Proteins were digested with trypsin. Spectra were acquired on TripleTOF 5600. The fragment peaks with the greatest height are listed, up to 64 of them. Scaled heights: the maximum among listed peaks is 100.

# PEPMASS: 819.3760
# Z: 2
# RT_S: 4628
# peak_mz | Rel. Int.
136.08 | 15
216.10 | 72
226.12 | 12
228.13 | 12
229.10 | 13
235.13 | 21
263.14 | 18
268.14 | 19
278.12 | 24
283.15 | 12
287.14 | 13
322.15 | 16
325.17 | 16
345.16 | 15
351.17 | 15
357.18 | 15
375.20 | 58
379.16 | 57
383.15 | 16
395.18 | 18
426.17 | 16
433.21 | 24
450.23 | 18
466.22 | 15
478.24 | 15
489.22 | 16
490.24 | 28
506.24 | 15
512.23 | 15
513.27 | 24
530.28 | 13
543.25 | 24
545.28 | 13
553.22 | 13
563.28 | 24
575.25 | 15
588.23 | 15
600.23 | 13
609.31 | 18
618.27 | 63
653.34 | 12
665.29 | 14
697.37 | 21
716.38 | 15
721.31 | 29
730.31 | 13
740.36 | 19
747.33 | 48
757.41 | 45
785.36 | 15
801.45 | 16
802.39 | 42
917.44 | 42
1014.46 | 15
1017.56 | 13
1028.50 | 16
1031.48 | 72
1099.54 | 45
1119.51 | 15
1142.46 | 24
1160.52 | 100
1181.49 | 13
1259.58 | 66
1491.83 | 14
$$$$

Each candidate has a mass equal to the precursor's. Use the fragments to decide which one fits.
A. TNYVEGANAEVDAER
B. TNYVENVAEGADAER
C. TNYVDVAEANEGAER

B, peptide TNYVENVAEGADAER.

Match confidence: 99%
Assigned peaks: 375.20 = y3+ | 618.27 = y6+ | 747.33 = y7+ | 917.44 = y9+ | 1031.48 = y10+ | 1160.52 = y11+ | 1259.58 = y12+ | 216.10 = b2+ | 379.16 = b3+ | 721.31 = b6+ | 287.14 = y2-NH3+ | 543.25 = y5-H2O+ | 730.31 = y7-NH3+ | 1014.46 = y10-NH3+ | 351.17 = a3+ | 357.18 = int VAEG | 136.08 = imm(Y)